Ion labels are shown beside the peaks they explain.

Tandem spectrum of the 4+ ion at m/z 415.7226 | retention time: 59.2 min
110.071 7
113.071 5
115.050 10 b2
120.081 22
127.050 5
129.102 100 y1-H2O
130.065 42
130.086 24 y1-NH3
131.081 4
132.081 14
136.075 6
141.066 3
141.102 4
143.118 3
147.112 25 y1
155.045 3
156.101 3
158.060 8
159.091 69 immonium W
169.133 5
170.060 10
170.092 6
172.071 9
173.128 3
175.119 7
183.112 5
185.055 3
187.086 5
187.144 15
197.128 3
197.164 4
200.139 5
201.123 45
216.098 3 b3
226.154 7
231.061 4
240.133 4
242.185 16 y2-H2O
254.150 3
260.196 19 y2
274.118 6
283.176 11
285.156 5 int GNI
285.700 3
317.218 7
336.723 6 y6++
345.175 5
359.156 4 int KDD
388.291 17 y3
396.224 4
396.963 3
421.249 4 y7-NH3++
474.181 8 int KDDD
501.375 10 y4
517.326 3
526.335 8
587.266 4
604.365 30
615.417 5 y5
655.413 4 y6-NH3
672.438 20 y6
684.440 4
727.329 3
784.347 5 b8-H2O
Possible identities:
1) GGTLKDDDWGNIKIK [very high, 99%]
Modified residues: none
Theoretical neutral mass: 1658.8628 Da
Matched intensity: 49%
Bond coverage: 8 of 14
Precursor neutral mass: 1658.861 Da
Order taken from the database: L4-W9

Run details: organism=Homo sapiens. Recorded for this sample: material: primary fibroblasts; treatment: untreated control; extract: cytoplasmic fraction; method: LC-MS/MS data-dependent, Q Exactive, label-free. Digestion enzyme: trypsin. Fragmentation = HCD.